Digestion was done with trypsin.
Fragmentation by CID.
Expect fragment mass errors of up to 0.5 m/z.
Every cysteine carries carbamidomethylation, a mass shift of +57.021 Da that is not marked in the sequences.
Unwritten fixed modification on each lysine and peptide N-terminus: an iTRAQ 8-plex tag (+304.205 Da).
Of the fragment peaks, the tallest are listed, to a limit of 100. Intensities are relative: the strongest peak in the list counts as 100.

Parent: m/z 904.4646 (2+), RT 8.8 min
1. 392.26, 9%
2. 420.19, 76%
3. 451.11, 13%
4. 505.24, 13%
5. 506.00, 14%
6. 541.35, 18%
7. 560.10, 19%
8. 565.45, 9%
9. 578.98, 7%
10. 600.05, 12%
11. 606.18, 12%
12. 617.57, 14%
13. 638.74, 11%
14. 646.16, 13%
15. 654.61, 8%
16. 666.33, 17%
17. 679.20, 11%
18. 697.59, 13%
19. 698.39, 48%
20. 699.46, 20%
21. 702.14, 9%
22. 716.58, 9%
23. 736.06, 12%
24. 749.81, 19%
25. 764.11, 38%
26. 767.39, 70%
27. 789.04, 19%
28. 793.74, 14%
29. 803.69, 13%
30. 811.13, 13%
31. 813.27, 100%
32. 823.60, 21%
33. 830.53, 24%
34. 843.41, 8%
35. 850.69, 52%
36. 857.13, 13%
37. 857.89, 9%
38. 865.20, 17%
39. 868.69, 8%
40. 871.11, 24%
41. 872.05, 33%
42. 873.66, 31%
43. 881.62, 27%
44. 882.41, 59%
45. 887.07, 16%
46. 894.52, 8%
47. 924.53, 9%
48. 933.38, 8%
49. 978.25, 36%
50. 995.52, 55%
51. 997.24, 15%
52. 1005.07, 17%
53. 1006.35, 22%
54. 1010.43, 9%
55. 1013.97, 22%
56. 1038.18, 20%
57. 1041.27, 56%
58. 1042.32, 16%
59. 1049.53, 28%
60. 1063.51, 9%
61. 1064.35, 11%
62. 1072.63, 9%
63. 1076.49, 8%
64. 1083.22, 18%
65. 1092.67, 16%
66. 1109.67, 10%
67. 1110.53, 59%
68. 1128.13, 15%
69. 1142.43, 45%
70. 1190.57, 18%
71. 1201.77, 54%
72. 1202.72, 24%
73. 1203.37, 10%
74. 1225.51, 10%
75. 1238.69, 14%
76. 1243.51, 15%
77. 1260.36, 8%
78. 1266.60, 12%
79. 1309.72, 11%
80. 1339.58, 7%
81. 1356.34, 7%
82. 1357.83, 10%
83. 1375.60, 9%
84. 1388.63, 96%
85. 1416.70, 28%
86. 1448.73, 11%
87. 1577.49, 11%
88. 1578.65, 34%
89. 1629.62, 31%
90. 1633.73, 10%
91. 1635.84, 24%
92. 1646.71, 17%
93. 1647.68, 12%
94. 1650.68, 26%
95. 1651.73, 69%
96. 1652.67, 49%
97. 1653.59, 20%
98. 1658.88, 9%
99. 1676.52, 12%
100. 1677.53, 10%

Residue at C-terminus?
Lysine (K)

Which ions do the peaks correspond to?
m/z 392.26: a1
m/z 420.19: b1
m/z 565.45: y2
m/z 666.33: y3
m/z 698.39: b3
m/z 699.46: b3 isotope
m/z 767.39: y4
m/z 813.27: b4
m/z 882.41: y5
m/z 995.52: y6
m/z 1041.27: b6
m/z 1042.32: b6 isotope
m/z 1110.53: y7
m/z 1142.43: b7
m/z 1225.51: y8 or b8-H2O
m/z 1243.51: b8
m/z 1339.58: b9-H2O
m/z 1388.63: y9

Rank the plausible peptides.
{"DYDDIDTTNK": "near certain, 99%"}

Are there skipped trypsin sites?
Zero.

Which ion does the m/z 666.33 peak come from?
mz=666.33; ion=y3; description=the last 3 residues (TNK), charge 1+

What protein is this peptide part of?
ADP-ribosylation factor guanine nucleotide-exchange factor SEC7 (SEC7, P11075), residues 1106 to 1115.

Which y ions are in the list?
y2, y3, y4, y5, y6, y7 and y9.